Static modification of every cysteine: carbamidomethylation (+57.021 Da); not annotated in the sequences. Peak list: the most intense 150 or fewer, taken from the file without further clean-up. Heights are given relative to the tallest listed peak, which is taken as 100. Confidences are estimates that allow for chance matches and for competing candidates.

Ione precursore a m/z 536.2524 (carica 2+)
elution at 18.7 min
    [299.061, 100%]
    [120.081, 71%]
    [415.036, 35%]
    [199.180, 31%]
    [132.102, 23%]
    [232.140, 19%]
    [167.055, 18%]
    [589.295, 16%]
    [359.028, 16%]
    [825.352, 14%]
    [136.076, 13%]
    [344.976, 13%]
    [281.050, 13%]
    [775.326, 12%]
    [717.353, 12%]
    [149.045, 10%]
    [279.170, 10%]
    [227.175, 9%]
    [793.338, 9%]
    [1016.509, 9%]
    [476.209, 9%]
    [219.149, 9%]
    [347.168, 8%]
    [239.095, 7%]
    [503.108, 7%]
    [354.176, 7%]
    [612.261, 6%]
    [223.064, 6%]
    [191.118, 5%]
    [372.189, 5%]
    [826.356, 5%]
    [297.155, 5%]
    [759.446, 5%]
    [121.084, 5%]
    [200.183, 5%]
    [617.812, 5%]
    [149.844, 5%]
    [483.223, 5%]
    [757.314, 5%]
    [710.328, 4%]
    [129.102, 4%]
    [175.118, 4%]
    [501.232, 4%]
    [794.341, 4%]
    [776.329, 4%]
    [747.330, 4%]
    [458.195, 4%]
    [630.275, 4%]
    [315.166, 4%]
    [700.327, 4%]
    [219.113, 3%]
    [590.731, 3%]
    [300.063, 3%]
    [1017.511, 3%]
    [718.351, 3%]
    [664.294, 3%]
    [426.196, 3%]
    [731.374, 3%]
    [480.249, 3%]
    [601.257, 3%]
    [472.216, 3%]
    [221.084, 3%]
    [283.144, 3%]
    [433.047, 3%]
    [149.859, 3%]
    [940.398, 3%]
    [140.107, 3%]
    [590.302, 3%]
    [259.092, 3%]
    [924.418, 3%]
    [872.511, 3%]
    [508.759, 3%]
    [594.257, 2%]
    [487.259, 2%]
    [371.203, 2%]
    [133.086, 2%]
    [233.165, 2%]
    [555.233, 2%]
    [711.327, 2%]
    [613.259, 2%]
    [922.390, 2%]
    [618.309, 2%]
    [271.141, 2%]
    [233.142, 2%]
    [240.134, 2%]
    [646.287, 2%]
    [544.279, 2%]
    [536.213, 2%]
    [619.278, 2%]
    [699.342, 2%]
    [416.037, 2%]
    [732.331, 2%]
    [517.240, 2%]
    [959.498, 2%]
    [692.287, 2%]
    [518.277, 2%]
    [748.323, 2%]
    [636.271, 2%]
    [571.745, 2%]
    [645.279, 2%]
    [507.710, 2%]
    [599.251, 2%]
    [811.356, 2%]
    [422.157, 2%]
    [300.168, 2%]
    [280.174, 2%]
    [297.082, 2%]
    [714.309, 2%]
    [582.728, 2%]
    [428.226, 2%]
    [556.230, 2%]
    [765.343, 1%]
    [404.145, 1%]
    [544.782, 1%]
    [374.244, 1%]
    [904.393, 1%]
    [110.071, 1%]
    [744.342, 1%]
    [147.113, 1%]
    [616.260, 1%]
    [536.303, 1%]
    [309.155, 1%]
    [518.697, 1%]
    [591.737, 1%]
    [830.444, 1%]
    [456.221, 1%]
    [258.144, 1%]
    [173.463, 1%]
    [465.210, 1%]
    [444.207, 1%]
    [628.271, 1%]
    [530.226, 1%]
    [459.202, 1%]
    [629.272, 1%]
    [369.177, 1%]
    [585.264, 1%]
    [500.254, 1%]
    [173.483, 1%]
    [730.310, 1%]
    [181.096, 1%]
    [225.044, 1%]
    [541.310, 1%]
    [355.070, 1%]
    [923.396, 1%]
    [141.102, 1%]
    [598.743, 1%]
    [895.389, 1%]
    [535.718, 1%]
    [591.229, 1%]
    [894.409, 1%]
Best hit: EK[GG]EEYFI
Estimated confidence: 98%
Could also be: nothing close
Theoretical neutral mass: 1070.4920 Da; Explained intensity: 25%; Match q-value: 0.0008; Observed mass: 1070.490 Da; Order taken from the database: E1-K2
Labelled peaks:
120.081,imm F
121.084,imm F M+1
132.102,y1
136.076,imm Y
279.170,y2
280.174,y2 M+1
354.176,b2-H2O
372.189,b2
404.145,internal EEY-H2O
422.157,internal EEY
483.223,b3-H2O
501.232,b3
612.261,b4-H2O
613.259,b4-H2O M+1
630.275,b4
664.294,internal K[GG]EEY
700.327,y5
765.343,a5
775.326,b5-H2O
776.329,b5-H2O M+1
793.338,b5
794.341,b5 M+1
922.390,b6-H2O
923.396,b6-H2O M+1
940.398,b6

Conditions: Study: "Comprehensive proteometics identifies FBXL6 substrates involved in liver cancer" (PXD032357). The sample originates from Mus musculus. Digestion: trypsin. Spectra from Orbitrap Fusion, fragmentation method HCD.